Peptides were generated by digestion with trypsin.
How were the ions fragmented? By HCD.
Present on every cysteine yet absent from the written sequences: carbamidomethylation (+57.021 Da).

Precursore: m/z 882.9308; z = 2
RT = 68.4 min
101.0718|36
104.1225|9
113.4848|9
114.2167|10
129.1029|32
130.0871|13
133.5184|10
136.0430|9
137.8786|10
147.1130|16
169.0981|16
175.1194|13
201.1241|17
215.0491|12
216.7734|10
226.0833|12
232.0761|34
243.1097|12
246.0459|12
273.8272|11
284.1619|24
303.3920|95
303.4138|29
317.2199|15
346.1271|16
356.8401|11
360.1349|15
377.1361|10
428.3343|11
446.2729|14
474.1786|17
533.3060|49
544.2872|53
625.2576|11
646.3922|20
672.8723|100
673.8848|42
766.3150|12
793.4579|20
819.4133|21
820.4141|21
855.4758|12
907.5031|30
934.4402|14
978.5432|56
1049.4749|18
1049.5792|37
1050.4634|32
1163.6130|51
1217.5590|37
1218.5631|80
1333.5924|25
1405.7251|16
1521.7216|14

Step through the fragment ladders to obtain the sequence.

For the precursor at m/z 882.9308 in charge state 2+, the neutral mass is 1763.847 Da.

y ions, from the C-terminus, starting at water plus a proton (19.018):
y1 147.1130: +128.0952 = K
y? 446.2729: +299.1599 = a gap that could be L/I + W
y? 533.3060: +87.0331 = S
y? 646.3922: +113.0862 = L/I
y? 793.4579: +147.0657 = F
y? 907.5031: +114.0452 = N
y? 978.5432: +71.0401 = A
y? 1049.5792: +71.0360 = A
y? 1163.6130: +114.0338 = N
y? 1405.7251: +242.1121 = a gap that could be E + L/I, or N + Q
What remains between the final y ion and the whole peptide (MH+)? 359.13 = a gap of unknown composition

b ladder as read from the N-terminus, with a proton (1.007) as the base:
b2 232.0761: +231.0688 = a gap that could be A + C(+57.02)
b3 360.1349: +128.0588 = Q
b4 474.1786: +114.0437 = N

Joining the ladders at b 474.1786 and y 1163.6130: 128.07 = Q

Partial sequence: [231.0688]QNQNAANFLS[299.1599]K. Mass does not tell L from I, so L stands for either.

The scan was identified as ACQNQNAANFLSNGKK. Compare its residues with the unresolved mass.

231.0688: AC[Carbamidomethyl], 231.068 by calculation
299.1599: NGK, 299.159 by calculation
The whole peptide comes to 1763.837 Da, against 1763.847 measured.

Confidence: confident
Fragment matches: y1 = 147.11, y4 = 446.27, y5 = 533.31, y6 = 646.39, y7 = 793.46, y8 = 907.50, y9 = 978.54, y10 = 1049.58, y11 = 1163.61, y13 = 1405.73, b2 = 232.08, b3 = 360.13, b4 = 474.18, y1-H2O = 129.10, y1-NH3 = 130.09, imm. Q = 101.07